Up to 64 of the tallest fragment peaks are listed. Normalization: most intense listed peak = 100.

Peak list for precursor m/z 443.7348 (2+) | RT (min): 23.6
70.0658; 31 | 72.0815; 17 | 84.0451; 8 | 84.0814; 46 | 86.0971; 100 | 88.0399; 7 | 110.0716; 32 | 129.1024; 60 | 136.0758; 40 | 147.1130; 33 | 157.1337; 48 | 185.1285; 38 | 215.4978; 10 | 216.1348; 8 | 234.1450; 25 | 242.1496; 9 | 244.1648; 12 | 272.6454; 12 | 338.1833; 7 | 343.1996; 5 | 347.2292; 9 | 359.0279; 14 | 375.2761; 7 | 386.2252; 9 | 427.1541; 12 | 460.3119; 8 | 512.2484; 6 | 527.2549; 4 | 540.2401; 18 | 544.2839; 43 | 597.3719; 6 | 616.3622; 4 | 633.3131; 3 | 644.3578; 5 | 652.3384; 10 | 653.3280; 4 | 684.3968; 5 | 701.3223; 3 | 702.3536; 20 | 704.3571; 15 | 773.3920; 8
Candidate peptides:
1) DSSHLISK - 99%
Modified residues: none
Formula: C37H63N11O14
Precursor error: -0.6 ppm
Intensity explained: 52%
Bond coverage: 7 of 7
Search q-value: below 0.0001
Protein match: UDP-N-acetylglucosamine transferase subunit ALG13 (Alg13, Q9D8C3)
Protein positions: 654-661
Species: Mus musculus
Observed mass: 885.455 Da
Fragment ions:
70.0658; 31 = unknown | 72.0815; 17 = unknown | 84.0451; 8 = unknown | 84.0814; 46 = imm(K-NH3) | 86.0971; 100 = imm(L/I) | 88.0399; 7 = a1 | 110.0716; 32 = imm(H) | 129.1024; 60 = y1-H2O | 136.0758; 40 = unknown | 147.1130; 33 = y1 | 157.1337; 48 = unknown | 185.1285; 38 = unknown | 215.4978; 10 = unknown | 216.1348; 8 = y2-H2O | 234.1450; 25 = y2 | 242.1496; 9 = unknown | 244.1648; 12 = unknown | 272.6454; 12 = unknown | 338.1833; 7 = SHL internal | 343.1996; 5 = unknown | 347.2292; 9 = y3 | 359.0279; 14 = unknown | 375.2761; 7 = unknown | 386.2252; 9 = y7++ | 427.1541; 12 = b4 | 460.3119; 8 = y4 | 512.2484; 6 = a5 | 527.2549; 4 = unknown | 540.2401; 18 = b5 | 544.2839; 43 = unknown | 597.3719; 6 = y5 | 616.3622; 4 = unknown | 633.3131; 3 = unknown | 644.3578; 5 = unknown | 652.3384; 10 = unknown | 653.3280; 4 = b6 | 684.3968; 5 = y6 | 701.3223; 3 = unknown | 702.3536; 20 = unknown | 704.3571; 15 = unknown | 773.3920; 8 = unknown

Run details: Organism of origin: Mus musculus. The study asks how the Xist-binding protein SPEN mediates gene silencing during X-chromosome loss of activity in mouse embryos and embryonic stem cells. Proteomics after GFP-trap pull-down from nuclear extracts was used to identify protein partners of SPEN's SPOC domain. Cleaved with trypsin. Spectra were recorded on Q Exactive HF-X using HCD fragmentation.